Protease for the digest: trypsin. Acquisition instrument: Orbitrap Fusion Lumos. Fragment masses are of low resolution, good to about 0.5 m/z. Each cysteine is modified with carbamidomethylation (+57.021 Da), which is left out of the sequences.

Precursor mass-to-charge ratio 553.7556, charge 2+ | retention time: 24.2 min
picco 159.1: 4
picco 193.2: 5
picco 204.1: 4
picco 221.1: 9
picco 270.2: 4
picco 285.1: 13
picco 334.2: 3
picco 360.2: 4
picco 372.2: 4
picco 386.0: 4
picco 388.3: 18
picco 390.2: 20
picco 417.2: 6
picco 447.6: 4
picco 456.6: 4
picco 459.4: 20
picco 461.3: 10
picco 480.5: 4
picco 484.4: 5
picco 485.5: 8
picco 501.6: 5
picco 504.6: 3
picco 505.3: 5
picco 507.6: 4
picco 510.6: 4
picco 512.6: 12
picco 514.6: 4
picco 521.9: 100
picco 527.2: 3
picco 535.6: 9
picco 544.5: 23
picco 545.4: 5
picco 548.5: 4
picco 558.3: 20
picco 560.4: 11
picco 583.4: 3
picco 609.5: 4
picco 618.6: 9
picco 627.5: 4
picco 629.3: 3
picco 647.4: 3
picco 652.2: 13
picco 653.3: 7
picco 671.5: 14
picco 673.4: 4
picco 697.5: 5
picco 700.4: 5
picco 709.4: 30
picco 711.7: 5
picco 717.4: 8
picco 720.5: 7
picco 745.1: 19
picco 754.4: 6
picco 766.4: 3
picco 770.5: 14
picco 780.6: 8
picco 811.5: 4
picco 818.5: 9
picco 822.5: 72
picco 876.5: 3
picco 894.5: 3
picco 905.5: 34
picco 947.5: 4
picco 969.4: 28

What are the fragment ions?
y4+ (390.2); y5+ (505.3); y6+ (652.2); y7+ (709.4); y8+ (822.5); y9+ (969.4); y9++ (485.5); b2+ (285.1); b6+ (717.4); y4-H2O+ (372.2); y6+ iso1 (653.3)

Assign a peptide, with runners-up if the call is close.
HM[Oxidation]LGFDSGAR
Posterior probability: 99%
Competing matches: -

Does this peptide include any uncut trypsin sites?
Zero missed sites.

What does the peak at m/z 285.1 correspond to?
That's b2+ at m/z 285.1, in other words the first 2 residues (HM), charge 1+.

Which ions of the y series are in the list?
y4, y5, y6, y7, y8 and y9.

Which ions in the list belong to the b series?
b2 and b6.